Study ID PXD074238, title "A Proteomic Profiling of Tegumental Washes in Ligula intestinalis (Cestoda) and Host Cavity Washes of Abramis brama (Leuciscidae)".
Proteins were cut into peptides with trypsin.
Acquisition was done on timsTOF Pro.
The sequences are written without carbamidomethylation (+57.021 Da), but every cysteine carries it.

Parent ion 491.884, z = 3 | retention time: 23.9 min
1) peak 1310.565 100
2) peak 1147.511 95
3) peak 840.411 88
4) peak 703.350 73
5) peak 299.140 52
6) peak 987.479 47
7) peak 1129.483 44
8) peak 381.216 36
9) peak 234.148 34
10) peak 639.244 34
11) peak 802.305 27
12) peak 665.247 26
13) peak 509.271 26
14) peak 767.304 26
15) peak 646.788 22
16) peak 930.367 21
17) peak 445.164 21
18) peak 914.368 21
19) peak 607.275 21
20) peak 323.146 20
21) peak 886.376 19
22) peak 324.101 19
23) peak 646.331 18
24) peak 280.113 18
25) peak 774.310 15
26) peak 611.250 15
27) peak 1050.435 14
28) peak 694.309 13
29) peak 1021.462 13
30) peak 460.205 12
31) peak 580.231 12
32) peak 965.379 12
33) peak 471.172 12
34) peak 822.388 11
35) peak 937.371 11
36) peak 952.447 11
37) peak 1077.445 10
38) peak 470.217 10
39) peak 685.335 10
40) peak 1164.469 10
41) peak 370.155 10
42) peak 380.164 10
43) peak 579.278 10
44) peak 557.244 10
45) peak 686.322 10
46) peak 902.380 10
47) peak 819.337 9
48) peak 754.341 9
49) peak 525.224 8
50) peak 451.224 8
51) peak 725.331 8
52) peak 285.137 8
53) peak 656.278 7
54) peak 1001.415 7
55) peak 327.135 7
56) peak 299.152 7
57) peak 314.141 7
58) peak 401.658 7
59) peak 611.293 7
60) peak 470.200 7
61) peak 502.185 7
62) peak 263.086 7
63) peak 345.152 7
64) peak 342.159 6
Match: YYCFHGHQFSK
Conf.: 0.99
Runners-up: none close
Modifications: only the fixed ones | Chemical formula: C69H88N18O17S | Cleavages seen: 9 of 10 | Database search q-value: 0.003 | Observed mass: 1472.630 Da
Peak annotations: [(234.148, "y2"), (285.137, "internal-FH"), (299.140, "a2"), (323.146, "internal-GHQ"), (324.101, "internal-YC"), (327.135, "b2"), (342.159, "internal-FHG"), (381.216, "y3"), (445.164, "internal-CFH"), (460.205, "internal-HGHQ"), (470.217, "internal-GHQF"), (471.172, "internal-YCF"), (502.185, "internal-CFHG"), (509.271, "y4"), (646.331, "y5"), (646.788, "y10-H2O++"), (685.335, "y6-H2O"), (686.322, "y6-NH3"), (703.350, "y6"), (822.388, "y7-H2O"), (840.411, "y7"), (965.379, "b7"), (987.479, "y8"), (1129.483, "y9-H2O"), (1147.511, "y9"), (1310.565, "y10")]